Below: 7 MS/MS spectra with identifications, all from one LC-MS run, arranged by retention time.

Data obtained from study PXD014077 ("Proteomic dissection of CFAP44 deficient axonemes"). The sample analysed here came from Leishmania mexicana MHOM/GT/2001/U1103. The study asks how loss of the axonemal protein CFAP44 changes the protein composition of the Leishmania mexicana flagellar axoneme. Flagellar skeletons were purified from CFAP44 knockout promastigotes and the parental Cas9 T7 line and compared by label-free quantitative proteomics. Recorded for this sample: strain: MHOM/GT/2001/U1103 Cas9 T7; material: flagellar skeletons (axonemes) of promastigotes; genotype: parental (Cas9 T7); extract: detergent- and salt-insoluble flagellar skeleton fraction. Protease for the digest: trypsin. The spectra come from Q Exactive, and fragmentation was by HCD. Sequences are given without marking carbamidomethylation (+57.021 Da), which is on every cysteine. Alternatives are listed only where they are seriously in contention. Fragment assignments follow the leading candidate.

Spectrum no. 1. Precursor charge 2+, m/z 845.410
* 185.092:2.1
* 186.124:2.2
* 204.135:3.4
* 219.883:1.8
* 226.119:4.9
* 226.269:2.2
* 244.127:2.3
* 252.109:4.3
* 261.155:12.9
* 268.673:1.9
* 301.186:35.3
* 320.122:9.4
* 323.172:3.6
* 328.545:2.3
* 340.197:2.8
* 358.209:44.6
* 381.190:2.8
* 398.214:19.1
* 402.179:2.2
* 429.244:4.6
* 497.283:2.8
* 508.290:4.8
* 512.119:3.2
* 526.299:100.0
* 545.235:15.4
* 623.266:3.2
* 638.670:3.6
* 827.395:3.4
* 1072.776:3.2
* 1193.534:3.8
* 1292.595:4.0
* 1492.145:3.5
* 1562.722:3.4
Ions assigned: y2 at 261.155; y3 at 398.214; y4 at 497.283; b5 at 623.266; b11 at 1193.534; b12 at 1292.595; y2-17 at 244.127; y3-17 at 381.190
Sequence: KSEYDESGPSIVHNK
How sure: 90%

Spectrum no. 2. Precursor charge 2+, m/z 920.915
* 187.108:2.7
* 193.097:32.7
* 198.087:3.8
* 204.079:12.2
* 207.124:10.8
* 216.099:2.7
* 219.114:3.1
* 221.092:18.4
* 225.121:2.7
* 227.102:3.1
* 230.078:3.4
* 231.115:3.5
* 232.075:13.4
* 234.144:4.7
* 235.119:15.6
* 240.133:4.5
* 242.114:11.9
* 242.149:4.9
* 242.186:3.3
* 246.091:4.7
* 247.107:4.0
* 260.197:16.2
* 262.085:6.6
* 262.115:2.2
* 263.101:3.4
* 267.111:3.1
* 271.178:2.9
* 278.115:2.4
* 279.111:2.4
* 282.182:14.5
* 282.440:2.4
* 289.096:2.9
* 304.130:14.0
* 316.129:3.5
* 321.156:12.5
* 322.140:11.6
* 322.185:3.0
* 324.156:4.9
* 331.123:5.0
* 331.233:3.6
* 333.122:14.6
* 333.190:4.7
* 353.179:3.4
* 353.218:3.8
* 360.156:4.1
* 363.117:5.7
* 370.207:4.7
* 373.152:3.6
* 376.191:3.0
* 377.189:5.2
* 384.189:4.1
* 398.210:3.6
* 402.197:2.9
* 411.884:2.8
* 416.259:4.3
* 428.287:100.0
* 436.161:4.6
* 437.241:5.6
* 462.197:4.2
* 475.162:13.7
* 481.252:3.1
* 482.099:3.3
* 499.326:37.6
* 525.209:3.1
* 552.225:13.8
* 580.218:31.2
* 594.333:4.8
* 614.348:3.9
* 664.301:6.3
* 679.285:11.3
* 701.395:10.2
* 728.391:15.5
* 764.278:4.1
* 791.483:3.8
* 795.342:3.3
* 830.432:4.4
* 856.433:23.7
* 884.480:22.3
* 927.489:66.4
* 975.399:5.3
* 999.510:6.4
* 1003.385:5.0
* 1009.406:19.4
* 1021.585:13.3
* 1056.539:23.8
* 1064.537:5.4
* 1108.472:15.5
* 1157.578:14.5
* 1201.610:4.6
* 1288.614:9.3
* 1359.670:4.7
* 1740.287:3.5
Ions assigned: y2 at 260.197; y3 at 331.233; y4 at 428.287; y5 at 499.326; y6 at 614.348; y7 at 728.391; y9 at 884.480; y10 at 999.510; y11 at 1056.539; y12 at 1157.578; y13 at 1288.614; y14 at 1359.670; b2 at 221.092; b3 at 322.140; y2-18 at 242.186; b3-18 at 304.130; a2 at 193.097; int. GDG at 230.078; int. APA at 240.133; int. PAL at 282.182; int. TGDG at 331.123; int. TCA at 333.122; int. APAL at 353.218; int. CAM at 363.117
Sequence: GYTCAMTGDGVNDAPALK
How sure: 99%

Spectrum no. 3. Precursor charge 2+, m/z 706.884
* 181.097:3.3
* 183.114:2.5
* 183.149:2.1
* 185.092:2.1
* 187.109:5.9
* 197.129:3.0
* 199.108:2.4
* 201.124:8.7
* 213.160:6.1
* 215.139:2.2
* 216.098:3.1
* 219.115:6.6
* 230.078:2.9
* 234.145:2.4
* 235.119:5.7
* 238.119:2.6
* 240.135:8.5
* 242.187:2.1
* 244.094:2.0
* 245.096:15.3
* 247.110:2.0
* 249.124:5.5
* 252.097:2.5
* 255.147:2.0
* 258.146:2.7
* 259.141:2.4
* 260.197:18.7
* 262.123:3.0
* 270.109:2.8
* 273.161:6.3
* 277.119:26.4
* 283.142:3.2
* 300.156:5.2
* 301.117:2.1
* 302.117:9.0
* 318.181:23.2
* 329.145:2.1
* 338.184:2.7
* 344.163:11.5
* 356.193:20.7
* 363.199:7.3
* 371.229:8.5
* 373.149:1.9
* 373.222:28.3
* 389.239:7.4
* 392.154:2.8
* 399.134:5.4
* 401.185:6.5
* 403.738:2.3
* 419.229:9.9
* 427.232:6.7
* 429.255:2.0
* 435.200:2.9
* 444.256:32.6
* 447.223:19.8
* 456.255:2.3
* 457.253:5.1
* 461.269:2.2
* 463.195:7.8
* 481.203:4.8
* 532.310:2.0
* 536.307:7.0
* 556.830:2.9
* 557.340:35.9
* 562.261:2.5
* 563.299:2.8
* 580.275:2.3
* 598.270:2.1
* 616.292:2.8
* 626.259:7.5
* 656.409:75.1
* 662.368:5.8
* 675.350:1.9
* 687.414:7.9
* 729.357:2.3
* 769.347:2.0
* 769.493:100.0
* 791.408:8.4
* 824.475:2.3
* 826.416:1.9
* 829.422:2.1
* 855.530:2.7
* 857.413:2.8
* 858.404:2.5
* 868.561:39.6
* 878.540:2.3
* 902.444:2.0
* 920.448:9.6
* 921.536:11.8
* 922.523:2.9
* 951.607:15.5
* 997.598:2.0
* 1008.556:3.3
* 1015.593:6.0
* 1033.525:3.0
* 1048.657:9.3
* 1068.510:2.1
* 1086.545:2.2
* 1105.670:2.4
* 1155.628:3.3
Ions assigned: y3 at 373.222; y4 at 444.256; y5 at 557.340; y6 at 656.409; y7 at 769.493; y8 at 868.561; y9 at 1015.593; y10^2+ at 556.830; b3 at 244.094; b4 at 301.117; y2-17 at 259.141; y3-17 at 356.193; y4-17 at 427.232; y9-18 at 997.598; y10-64 at 1048.657; y11-64 at 1105.670; y13-18^2+ at 662.368; b6-64 at 481.203; b7-64 at 580.275; b7-18 at 626.259; a3 at 216.098; int. PT-18 at 181.097; int. PT at 199.108; int. VI at 213.160; int. M[Oxidation]V-28 at 219.115; int. GDG at 230.078; int. PM[Oxidation] at 245.096; int. M[Oxidation]V at 247.110; int. DGP at 270.109; int. GPM[Oxidation] at 302.117; int. PM[Oxidation]V at 344.163; int. GPM[Oxidation]V at 401.185
Sequence: AGDGPM[Oxidation]VIVLAPTR
How sure: 99%

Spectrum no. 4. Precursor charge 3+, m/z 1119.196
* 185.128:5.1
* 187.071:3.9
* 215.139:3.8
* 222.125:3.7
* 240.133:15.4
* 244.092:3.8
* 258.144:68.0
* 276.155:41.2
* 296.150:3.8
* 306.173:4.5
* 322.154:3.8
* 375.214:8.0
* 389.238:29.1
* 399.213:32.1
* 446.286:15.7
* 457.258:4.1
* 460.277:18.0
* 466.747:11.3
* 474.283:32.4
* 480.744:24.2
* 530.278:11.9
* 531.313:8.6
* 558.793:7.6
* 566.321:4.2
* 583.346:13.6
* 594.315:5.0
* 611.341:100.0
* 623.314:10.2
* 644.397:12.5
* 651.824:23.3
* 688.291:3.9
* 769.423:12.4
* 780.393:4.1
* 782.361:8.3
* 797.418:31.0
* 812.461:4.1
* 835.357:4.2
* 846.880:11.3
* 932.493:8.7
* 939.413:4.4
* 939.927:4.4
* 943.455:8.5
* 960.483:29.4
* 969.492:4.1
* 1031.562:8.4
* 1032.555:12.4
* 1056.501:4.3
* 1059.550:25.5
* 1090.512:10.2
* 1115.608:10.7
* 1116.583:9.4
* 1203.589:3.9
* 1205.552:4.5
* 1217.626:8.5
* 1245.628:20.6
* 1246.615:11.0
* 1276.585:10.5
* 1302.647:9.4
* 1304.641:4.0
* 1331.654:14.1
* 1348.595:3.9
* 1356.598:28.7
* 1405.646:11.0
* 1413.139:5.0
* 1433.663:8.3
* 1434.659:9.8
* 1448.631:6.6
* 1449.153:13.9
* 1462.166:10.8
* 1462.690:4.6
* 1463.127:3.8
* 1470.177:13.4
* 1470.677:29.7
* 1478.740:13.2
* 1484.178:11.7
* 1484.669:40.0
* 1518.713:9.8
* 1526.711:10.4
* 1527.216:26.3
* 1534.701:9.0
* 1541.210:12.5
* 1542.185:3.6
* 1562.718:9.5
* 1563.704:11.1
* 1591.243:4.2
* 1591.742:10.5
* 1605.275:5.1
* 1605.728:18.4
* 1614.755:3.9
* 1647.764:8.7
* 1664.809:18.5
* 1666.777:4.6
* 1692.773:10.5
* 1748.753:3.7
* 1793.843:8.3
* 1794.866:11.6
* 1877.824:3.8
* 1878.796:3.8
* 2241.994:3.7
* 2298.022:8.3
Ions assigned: y2 at 276.155; y3 at 389.238; y4 at 460.277; y5 at 531.313; y6 at 644.397; y10 at 1115.608; y12 at 1331.654; y13 at 1478.740; y15 at 1664.809; y16 at 1793.843; b3 at 375.214; b4 at 474.283; b5 at 611.341; b5^2+ at 306.173; b6 at 797.418; b6^2+ at 399.213; b7 at 960.483; b7^2+ at 480.744; b8 at 1059.550; b8^2+ at 530.278; b9 at 1116.583; b9^2+ at 558.793; b10 at 1245.628; b10^2+ at 623.314; b11 at 1302.647; b11^2+ at 651.824; b12 at 1433.663; b13 at 1562.718; b15 at 1748.753; b16 at 1877.824; b16^2+ at 939.413; b23^2+ at 1356.598; b24^2+ at 1413.139; b25^2+ at 1448.631; b26^2+ at 1484.178; y2-18 at 258.144; y4-17^2+ at 222.125; y15-17 at 1647.764; y28-18^2+ at 1591.243; y28-17^2+ at 1591.742; b4-17 at 457.258; b5-17 at 594.315; b6-17 at 780.393; b7-17 at 943.455; a4 at 446.286; a5 at 583.346; a6 at 769.423; a7 at 932.493; a8 at 1031.562; a10 at 1217.626; int. LA at 185.128; int. GE at 187.071; int. GEG at 244.092; b12 M+1 at 1434.659; b26^2+ M+1 at 1484.669
Sequence: RAFVHWYVGEGMEEGEFSEAREDLAALEK
How sure: 99%

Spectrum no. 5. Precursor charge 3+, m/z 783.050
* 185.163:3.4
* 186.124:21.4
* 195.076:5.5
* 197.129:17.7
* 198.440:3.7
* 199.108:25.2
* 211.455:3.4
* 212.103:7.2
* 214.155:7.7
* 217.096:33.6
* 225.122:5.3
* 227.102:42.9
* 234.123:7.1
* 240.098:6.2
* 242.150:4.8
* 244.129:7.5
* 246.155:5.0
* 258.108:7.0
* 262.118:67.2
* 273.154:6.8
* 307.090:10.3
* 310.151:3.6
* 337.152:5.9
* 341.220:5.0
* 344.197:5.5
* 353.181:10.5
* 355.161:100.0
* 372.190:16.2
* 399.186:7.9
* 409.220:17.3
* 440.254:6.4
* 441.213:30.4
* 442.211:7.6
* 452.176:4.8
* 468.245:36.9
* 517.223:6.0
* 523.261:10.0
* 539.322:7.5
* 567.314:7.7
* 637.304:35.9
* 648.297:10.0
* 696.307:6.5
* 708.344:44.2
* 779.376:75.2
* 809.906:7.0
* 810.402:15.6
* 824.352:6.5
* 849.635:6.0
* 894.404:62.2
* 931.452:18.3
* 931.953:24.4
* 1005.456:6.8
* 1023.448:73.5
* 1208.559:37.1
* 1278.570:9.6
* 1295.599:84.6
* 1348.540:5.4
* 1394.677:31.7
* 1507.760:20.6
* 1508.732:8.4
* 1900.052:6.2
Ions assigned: y2 at 246.155; y3 at 409.220; y4 at 523.261; y5 at 637.304; y6 at 708.344; y7 at 779.376; y8 at 894.404; y9 at 1023.448; y11 at 1208.559; y12 at 1295.599; y12^2+ at 648.297; y13 at 1394.677; y14 at 1507.760; y17^2+ at 931.452; b2 at 225.122; b3 at 372.190; y12-17 at 1278.570; b3-17 at 355.161; a2 at 197.129; a3 at 344.197; int. GK at 186.124; int. PE-28 at 199.108; int. NP at 212.103; int. QL-28 at 214.155; int. PE at 227.102; int. FN-28 at 234.123; int. EQ-18 at 240.098; int. QL at 242.150; int. VSG at 244.129; int. EQ at 258.108; int. FN at 262.118; int. SGK at 273.154; int. QLV at 341.220; int. PEQL at 468.245; int. PEQLV at 567.314; y17^2+ M+1 at 931.953
Sequence: [Gln->pyro-Glu]-QLFNPEQLVSGKEDAANNYAR
How sure: 99%

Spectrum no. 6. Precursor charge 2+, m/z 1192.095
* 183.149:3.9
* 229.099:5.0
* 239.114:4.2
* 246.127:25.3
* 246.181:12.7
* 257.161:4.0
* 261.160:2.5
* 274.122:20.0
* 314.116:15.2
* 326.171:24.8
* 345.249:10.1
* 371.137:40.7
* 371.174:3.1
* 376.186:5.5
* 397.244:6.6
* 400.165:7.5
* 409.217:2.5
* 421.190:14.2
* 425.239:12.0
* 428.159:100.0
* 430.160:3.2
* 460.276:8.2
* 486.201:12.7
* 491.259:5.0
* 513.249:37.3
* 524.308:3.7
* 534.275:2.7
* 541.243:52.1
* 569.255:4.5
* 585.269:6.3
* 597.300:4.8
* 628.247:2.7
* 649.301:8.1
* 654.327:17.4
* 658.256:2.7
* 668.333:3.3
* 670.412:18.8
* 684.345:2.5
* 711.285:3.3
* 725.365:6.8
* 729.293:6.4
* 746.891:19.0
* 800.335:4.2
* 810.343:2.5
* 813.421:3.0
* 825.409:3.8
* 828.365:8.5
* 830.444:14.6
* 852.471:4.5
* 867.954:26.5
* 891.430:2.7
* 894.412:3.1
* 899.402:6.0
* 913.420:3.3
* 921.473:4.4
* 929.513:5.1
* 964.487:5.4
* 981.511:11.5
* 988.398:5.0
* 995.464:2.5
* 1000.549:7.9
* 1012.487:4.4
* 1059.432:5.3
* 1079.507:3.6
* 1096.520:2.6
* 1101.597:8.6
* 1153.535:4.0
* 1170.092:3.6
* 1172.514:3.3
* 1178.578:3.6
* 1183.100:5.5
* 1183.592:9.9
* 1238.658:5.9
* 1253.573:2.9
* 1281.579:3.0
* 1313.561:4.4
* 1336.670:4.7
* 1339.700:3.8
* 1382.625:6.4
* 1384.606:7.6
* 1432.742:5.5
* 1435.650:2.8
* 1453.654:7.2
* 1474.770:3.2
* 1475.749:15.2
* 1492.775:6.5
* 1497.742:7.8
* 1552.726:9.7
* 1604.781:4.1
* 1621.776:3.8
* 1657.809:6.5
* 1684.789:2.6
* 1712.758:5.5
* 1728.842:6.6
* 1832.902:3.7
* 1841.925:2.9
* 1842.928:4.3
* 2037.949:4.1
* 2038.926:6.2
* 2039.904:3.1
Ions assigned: y5 at 597.300; y7 at 852.471; y8 at 981.511; y13 at 1492.775; y13^2+ at 746.891; y15^2+ at 867.954; b2 at 274.122; b3 at 421.190; b4 at 534.275; b5 at 649.301; b7 at 891.430; y8-17 at 964.487; y9-17 at 1079.507; y10-17 at 1178.578; y13-18 at 1474.770; y13-17 at 1475.749; y14-17 at 1604.781; y16-17 at 1832.902; a2 at 246.127; p-18^2+ at 1183.100; p-17^2+ at 1183.592; int. FLD at 376.186; int. PTVV at 397.244
Sequence: CIFLDLEPTVVDEVRTGTYR
How sure: 90%

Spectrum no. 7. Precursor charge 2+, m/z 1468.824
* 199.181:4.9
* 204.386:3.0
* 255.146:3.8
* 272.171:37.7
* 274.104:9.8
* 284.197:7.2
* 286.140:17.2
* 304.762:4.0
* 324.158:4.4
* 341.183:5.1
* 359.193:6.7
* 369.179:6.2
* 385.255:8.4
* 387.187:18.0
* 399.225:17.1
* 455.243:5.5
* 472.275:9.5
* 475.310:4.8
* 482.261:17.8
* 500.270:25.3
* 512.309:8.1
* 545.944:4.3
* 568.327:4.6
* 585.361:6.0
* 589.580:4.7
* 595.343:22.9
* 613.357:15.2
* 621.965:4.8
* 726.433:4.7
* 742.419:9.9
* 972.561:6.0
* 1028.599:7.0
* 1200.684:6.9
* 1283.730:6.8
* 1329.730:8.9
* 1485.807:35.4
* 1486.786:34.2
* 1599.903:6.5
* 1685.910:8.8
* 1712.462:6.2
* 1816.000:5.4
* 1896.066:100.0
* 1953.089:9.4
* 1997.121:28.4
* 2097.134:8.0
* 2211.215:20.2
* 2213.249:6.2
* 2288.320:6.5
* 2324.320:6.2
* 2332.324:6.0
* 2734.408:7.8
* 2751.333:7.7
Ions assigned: y2 at 272.171; y3 at 385.255; y10 at 1028.599; y12 at 1200.684; y13 at 1329.730; y15 at 1485.807; y17 at 1685.910; y19 at 1896.066; y20 at 1997.121; y22 at 2211.215; y23 at 2324.320; b3 at 274.104; b4 at 387.187; b5 at 500.270; b6 at 613.357; b7 at 726.433; y2-17 at 255.146; b4-18 at 369.179; b5-18 at 482.261; b6-18 at 595.343; a4 at 359.193; a5 at 472.275; a6 at 585.361; int. GLL at 284.197; int. DGL at 286.140; int. DGLL at 399.225
Sequence: TDGLLLLDVTPLSLGVETAGGVMSVLIPR
How sure: 99%